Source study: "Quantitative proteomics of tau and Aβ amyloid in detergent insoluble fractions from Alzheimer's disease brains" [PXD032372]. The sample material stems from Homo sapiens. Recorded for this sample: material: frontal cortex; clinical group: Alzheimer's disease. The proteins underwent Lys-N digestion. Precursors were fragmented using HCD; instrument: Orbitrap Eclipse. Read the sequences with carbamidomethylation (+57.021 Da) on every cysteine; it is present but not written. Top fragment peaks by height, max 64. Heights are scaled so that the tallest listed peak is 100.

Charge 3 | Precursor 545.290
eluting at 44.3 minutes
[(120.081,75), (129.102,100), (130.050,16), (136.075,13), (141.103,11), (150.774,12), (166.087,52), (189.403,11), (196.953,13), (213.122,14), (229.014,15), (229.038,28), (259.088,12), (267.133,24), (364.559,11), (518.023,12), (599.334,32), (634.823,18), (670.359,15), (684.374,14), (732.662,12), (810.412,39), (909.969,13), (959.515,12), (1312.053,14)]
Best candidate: KIVEEPQSNRSVTF
Probability: 0.90
Modified residues: none
Formula: C71H116N20O24
Calculated mass: 1632.8471 Da
Share of listed intensity explained: 43%
Bonds covered: 5 of 13
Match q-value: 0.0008
Taxon: Homo sapiens
Stretches of unproven order: K1-E5, P6-Q7, S8-S11
Peak identities: [(120.081, "imm(F)"), (166.087, "y1"), (810.412, "y7"), (599.334, "b5"), (267.133, "y2"), (634.823, "b11²⁺"), (684.374, "b12²⁺")]